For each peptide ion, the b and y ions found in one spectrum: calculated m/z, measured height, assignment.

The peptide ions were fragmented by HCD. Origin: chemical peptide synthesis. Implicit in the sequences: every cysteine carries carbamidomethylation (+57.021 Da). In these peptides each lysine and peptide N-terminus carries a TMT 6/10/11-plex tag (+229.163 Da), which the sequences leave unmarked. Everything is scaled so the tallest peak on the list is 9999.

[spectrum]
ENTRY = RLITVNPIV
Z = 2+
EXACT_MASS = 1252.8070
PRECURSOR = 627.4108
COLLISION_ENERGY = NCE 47
"mass/charge","RA","Ion"
"118.086","200","y1"
"231.170","1300","y2"
"328.223","600","y3"
"357.247","4299","b4^2"
"386.271","3100","b1"
"406.781","2800","b5^2"
"463.803","9999","b6^2"
"499.355","1100","b2"
"512.329","1400","b7^2"
"612.439","1000","b3"
"713.487","2800","b4"
"812.556","2099","b5"
"926.598","6601","b6"

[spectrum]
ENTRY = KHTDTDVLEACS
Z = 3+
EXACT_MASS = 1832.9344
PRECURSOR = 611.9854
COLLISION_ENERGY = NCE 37
"mass/charge","RA","Ion"
"106.050","200","y1"
"266.081","1200","y2"
"337.118","100","y3"
"362.747","200","b2^2"
"413.271","200","b3^2"
"470.784","1300","b4^2"
"521.308","200","b5^2"
"578.822","9999","b6^2"
"587.428","200","b1"
"628.356","5000","b7^2"
"684.898","2099","b8^2"
"749.419","1700","b9^2"
"784.938","200","b10^2"
"1156.636","100","b6"

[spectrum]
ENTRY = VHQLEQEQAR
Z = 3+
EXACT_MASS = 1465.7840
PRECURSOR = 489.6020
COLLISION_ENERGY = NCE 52
"mass/charge","RA","Ion"
"175.119","3000","y1"
"233.652","1300","b2^2"
"246.156","700","y2"
"297.682","1000","b3^2"
"329.239","9999","b1"
"374.215","900","y3"
"466.298","5297","b2"
"503.257","500","y4"
"594.356","500","b3"
"631.316","600","y5"
"760.358","400","y6"
"873.442","100","y7"

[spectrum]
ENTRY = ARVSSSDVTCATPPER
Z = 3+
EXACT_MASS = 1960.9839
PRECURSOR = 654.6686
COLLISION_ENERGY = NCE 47
"mass/charge","RA","Ion"
"175.119","3798","y1"
"229.158","800","b2^2"
"249.637","300","y4^2"
"301.207","400","b1"
"401.214","1500","y3"
"409.240","400","b6^2"
"457.308","400","b2"
"466.754","9999","b7^2"
"498.267","4399","y4"
"516.288","1000","b8^2"
"566.812","900","b9^2"
"599.315","800","y5"
"646.827","400","b10^2"
"670.352","1000","y6"
"682.346","300","b11^2"
"817.473","200","b6"
"830.383","1000","y7"
"831.399","300","y15^2"
"931.430","500","y8"
"932.500","2600","b7"
"1030.499","400","y9"

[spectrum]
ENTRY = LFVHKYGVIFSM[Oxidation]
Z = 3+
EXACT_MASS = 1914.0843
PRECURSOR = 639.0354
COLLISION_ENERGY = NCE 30
"mass/charge","RA","Ion"
"166.053","4099","y1"
"253.085","5698","y2"
"343.254","500","b1"
"363.729","400","b4^2"
"400.154","1999","y3"
"490.323","400","b2"
"513.238","500","y4"
"542.358","2400","b5^2"
"589.391","800","b3"
"623.889","1400","b6^2"
"652.400","3000","b7^2"
"701.934","9999","b8^2"
"726.450","400","b4"
"758.476","9599","b9^2"
"832.010","5000","b10^2"
"875.526","1800","b11^2"

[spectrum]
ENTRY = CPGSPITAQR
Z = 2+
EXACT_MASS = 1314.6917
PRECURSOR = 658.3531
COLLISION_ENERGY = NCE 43
"mass/charge","RA","Ion"
"175.119","8046","y1"
"303.178","854","y2"
"374.215","732","y3"
"390.201","9999","b1"
"475.262","1097","y4"
"544.275","854","b3"
"631.307","6464","b4"
"685.399","2073","y6"
"772.431","488","y7"
"829.453","975","y8"
"841.444","1463","b6"
"926.505","8412","y9"
"942.492","732","b7"
"1013.529","366","b8"
"1141.587","854","b9"

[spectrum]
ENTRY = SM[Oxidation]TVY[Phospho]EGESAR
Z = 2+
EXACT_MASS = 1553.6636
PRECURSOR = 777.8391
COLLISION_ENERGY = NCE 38
"mass/charge","RA","Ion"
"175.119","9999","y1"
"246.156","2900","y2"
"317.202","5400","b1"
"333.188","8700","y3"
"462.231","1200","y4"
"464.238","1200","b2"
"519.252","6401","y5"
"565.285","1100","b3"
"648.295","1200","y6"
"664.354","1899","b4"
"891.324","1400","y7"
"907.383","500","b5"
"990.393","2700","y8"
"1036.426","500","b6"
"1091.441","1800","y9"
"1093.447","400","b7"
"1222.490","400","b8"
"1309.522","100","b9"
"1380.559","300","b10"

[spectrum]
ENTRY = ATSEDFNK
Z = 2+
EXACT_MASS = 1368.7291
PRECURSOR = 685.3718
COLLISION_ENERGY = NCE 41
"mass/charge","RA","Ion"
"301.207","6601","b1"
"376.276","8398","y1"
"402.255","1600","b2"
"490.319","2300","y2"
"618.330","1899","b4"
"637.387","7402","y3"
"733.357","9999","b5"
"752.414","1600","y4"
"968.489","1600","y6"
"994.468","1999","b7"
"1069.536","1800","y7"

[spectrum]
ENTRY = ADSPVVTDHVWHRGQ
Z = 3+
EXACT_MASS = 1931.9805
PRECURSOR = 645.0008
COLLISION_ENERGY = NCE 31
"mass/charge","RA","Ion"
"147.076","3332","y1"
"360.199","1999","y3"
"416.234","2666","b2"
"460.236","3332","y7^2"
"497.258","3999","y4"
"503.266","3332","b3"
"517.749","666","y8^2"
"576.298","4665","b9^2"
"600.319","666","b4"
"617.807","666","y10^2"
"625.833","2666","b10^2"
"683.337","9999","y5"
"699.387","7333","b5"
"782.406","4665","y6"
"798.456","1999","b6"
"899.504","666","b7"
"919.465","1999","y7"
"1014.531","4665","b8"
"1135.539","1333","y9"

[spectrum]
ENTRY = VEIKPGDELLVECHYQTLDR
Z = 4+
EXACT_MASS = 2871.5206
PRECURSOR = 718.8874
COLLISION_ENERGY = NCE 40
"mass/charge","RA","Ion"
"175.119","4099","y1"
"290.146","400","y2"
"329.239","900","b1"
"403.230","400","y3"
"458.281","1400","b2"
"464.815","3999","b4^2"
"466.733","1000","y7^2"
"504.278","1500","y4"
"541.852","200","b6^2"
"546.748","500","y8^2"
"571.365","800","b3"
"599.366","6401","b7^2"
"611.269","100","y9^2"
"632.336","2400","y5"
"660.804","200","y10^2"
"663.887","9999","b8^2"
"693.383","100","b14^3"
"720.429","8300","b9^2"
"776.971","6000","b10^2"
"795.400","5200","y6"
"826.505","1999","b11^2"
"891.027","1800","b12^2"
"928.623","500","b4"
"932.458","1800","y7"
"971.042","500","b13^2"
"1092.489","1500","y8"
"1197.724","200","b7"
"1221.532","1600","y9"
"1320.600","800","y10"
"1326.767","100","b8"
"1433.684","300","y11"
"1439.851","100","b9"

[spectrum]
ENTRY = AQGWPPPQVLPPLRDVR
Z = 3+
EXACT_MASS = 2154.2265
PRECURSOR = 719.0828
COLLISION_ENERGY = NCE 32
"mass/charge","RA","Ion"
"175.119","1071","y1"
"274.187","9999","y2"
"301.207","357","b1"
"426.756","714","y7^2"
"429.266","357","b2"
"486.287","714","b3"
"672.367","3215","b4"
"742.441","1428","y13^2"
"835.480","714","y14^2"
"852.505","714","y7"
"941.530","6069","b15^2"

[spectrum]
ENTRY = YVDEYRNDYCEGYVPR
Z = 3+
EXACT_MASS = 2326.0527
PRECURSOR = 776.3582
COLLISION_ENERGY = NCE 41
"mass/charge","RA","Ion"
"175.119","7099","y1"
"272.172","6801","y2"
"371.240","1100","y3"
"393.234","4899","b1"
"492.302","2300","b2"
"528.272","700","b6^2"
"534.303","800","y4"
"585.293","400","b7^2"
"591.325","5400","y5"
"607.329","9999","b3"
"642.807","5097","b8^2"
"720.367","1800","y6"
"724.338","1300","b9^2"
"736.371","5800","b4"
"796.352","1400","y12^2"
"860.873","1300","y13^2"
"868.875","1600","b11^2"
"880.398","2400","y7"
"897.386","2600","b12^2"
"899.435","1400","b5"
"978.917","400","b13^2"
"1043.462","4099","y8"
"1158.488","1000","y9"
"1272.531","1500","y10"

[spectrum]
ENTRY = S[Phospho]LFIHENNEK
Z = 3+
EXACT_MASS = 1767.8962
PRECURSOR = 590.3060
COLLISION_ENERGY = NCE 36
"mass/charge","RA","Ion"
"376.276","9999","y1"
"397.169","2800","b1"
"454.236","1899","b5^2"
"500.256","2900","y6^2"
"505.318","4499","y2"
"510.253","800","b2"
"518.757","900","b6^2"
"556.799","300","y7^2"
"575.778","500","b7^2"
"619.361","4499","y3"
"630.333","1500","y8^2"
"632.800","300","b8^2"
"657.321","7997","b3"
"733.404","7201","y4"
"770.405","6401","b4"
"862.447","5297","y5"
"999.506","1200","y6"